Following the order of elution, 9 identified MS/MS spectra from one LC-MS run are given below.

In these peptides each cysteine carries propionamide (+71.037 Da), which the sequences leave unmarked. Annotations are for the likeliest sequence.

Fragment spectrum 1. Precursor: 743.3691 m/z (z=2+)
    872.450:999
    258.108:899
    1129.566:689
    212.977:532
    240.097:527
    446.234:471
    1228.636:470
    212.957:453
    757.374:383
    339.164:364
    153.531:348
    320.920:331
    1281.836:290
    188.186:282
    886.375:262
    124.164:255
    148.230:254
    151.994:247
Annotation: 446.234: y4+, 872.450: y8+, 1129.566: y10+ +EQ, 1228.636: y11+ +V, 258.108: b2+ +EQ, 240.097: b2-H2O+, 339.164: b3-H2O+
Peptide: EQVEQGQQLAEAR
Posterior probability: 90%

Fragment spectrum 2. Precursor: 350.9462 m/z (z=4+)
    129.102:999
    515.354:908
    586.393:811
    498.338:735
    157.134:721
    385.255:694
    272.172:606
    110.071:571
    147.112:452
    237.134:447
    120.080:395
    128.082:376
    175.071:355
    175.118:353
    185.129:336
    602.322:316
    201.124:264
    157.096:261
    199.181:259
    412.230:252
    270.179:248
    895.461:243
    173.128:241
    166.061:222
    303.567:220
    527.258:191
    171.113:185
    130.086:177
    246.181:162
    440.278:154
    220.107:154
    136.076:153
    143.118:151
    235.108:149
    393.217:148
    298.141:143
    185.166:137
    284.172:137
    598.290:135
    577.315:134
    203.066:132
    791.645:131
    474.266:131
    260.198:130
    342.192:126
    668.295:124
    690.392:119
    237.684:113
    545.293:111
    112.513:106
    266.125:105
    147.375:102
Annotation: 147.112: y1+ +K, 284.172: y2+ +H, 412.230: y4+ +GA, 527.258: y5+ +D, 598.290: y6+ +A, 895.461: y9+ +PSL, 171.113: b2+ +LG, 270.179: b3+ +V, 690.392: b7+, 129.102: y1-H2O+, 130.086: y1-NH3+, 143.118: a2+, 110.071: imm(H)
Peptide: LGVVHPSLADGAHK
Posterior probability: 99%

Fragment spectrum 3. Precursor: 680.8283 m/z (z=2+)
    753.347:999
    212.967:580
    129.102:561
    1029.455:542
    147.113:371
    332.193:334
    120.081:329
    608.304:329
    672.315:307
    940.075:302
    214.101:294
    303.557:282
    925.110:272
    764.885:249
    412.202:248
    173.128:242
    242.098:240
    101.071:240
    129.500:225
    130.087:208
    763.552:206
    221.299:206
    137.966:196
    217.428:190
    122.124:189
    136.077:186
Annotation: 147.113: y1+ +K, 332.193: y3+ +GQ, 608.304: y5+ +FE, 753.347: b6+, 1029.455: b8+ +FE, 129.102: y1-H2O+, 130.087: y1-NH3+, 672.315: prec-NH3++, 101.071: imm(Q), 120.081: imm(F)
Peptide: [-17.0265]-QRQELDFEGQK
Posterior probability: 90%

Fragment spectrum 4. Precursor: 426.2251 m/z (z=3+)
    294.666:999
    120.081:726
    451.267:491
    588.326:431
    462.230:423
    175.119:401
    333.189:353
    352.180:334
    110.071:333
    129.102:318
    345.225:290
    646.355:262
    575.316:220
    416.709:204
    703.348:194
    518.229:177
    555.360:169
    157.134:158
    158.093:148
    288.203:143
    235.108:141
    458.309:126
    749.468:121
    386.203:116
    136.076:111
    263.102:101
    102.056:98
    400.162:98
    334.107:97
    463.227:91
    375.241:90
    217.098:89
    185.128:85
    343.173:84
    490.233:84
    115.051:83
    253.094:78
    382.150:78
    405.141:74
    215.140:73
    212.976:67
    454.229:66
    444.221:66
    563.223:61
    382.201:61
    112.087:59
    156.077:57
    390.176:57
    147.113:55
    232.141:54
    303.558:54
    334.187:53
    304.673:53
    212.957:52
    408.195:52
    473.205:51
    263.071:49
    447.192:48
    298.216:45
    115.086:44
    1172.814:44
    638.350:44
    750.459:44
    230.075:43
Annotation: 175.119: y1+ +R, 333.189: y3+ +SA, 462.230: y4+ +E, 575.316: y5+ +L, 646.355: y6+ +A, 185.128: b2+ +LA, 447.192: b4+ +DM[+15.9949], 518.229: b5+ +A, 158.093: y1-NH3+, 444.221: y4-H2O+, 454.229: b5-CH4SO+, 638.350: b7-CH4SO+, 157.134: a2+, 490.233: a5+, 298.216: internal LAL, 334.107: internal ADM[+15.9949], 102.056: imm(E), 112.087: imm(R-NH3)
Peptide: LADM[+15.9949]ALALESAR
Posterior probability: 99%
Apparently also in the isolation window: GGDGIKPPPIIGR, 3+, precursor 426.25. Ions: 115.051: b2+, 232.141: y2+, 345.225: y3+, 458.309: y4+, 555.360: y5+, 749.468: y7+

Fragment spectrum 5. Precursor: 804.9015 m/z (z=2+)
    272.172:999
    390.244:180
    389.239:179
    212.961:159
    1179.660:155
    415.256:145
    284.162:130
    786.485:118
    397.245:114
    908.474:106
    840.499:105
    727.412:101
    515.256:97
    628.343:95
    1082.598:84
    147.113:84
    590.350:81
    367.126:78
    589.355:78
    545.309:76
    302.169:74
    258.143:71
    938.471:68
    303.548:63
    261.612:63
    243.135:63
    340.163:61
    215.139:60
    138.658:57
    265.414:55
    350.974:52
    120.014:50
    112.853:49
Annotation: 272.172: y2+ +PR, 515.256: y5+ +AGD, 628.343: y6+ +L, 727.412: y7+ +V, 840.499: y8+ +L, 1082.598: y11+ +GGQ, 1179.660: y12+ +P, 340.163: internal PGGQ
Peptide: EADNPGGQLVLAGDPR
Posterior probability: 90%

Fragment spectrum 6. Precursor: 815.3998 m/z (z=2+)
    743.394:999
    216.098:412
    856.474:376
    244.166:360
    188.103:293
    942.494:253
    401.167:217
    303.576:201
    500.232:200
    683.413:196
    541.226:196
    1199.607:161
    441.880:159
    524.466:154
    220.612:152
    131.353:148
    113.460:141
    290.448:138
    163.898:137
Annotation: 244.166: y2+ +PK, 743.394: y7+, 856.474: y8+ +L, 1199.607: y11+ +DDL, 216.098: b2+ +NT, 188.103: a2+, 401.167: internal PTSD, 500.232: internal PTSDV
Peptide: NTSQDDLLPTSDVPK
Posterior probability: 90%

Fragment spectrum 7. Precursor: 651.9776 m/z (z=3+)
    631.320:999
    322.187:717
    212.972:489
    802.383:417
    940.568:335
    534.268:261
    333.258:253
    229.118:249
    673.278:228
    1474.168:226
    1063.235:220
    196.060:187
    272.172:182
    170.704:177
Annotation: 322.187: y2+ +FR, 534.268: y4+ +PD, 631.320: y5+ +P, 802.383: y7+ +GN, 229.118: b2+ +ID
Peptide: IDSAATSTYELGNPPDFR
Posterior probability: 90%

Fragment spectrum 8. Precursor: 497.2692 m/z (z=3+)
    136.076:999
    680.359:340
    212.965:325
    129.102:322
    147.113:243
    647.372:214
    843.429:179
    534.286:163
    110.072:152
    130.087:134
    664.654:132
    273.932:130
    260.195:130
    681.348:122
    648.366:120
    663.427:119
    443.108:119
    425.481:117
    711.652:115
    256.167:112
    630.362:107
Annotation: 147.113: y1+ +K, 260.195: y2+ +L, 680.359: y6+, 843.429: y7+ +Y, 681.348: y11++, 534.286: b4+, 647.372: b5+ +I, 129.102: y1-H2O+, 130.087: y1-NH3+, 136.076: imm(Y)
Peptide: KIYEIYSDFALK
Posterior probability: 99%

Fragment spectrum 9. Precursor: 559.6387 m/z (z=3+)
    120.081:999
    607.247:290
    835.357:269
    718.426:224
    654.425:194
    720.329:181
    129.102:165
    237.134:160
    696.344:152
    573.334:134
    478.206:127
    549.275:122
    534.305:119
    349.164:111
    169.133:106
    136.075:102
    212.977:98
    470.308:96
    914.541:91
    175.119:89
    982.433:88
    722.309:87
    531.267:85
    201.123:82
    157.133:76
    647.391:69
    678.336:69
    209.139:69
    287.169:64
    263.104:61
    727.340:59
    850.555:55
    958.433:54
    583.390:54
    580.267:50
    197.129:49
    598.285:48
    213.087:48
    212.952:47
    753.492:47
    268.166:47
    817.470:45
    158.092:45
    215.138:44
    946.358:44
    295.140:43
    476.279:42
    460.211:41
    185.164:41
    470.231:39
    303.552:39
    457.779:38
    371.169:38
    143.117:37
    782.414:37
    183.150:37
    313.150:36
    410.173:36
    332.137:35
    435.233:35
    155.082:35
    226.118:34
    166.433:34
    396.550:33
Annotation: 175.119: y1+ +R, 435.233: y3+ +M[+15.9949]L, 534.305: y4+ +V, 647.391: y5+ +I, 718.426: y6+ +A, 914.541: y8+ +PV, 457.779: y8++, 158.092: y1-NH3+, 470.308: y4-CH4SO+, 583.390: y5-CH4SO+, 654.425: y6-CH4SO+, 753.492: y7-CH4SO+, 573.334: y10-NH3++, 213.087: b2-H2O+, 598.285: b6-H2O+, 268.166: internal PVA, 120.081: imm(F)
Peptide: ETVNATFPVAIVM[+15.9949]LR
Posterior probability: 90%
Apparently also in the isolation window: HVPGASFFDIEECR, 3+, precursor 559.93. Ions: 237.134: b2+, 349.164: y2+, 478.206: y3+, 549.275: b6+, 607.247: y4+, 696.344: b7+, 720.329: y5+, 835.357: y6+, 958.433: b9+, 982.433: y7+

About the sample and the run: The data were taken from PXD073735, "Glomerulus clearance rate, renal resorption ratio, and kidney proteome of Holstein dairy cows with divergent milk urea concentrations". The sample derives from Bos taurus. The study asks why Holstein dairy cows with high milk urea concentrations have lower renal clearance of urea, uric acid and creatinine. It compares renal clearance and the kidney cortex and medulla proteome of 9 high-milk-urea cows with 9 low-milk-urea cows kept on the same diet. Protease for the digest: trypsin. The data come from Q Exactive HF.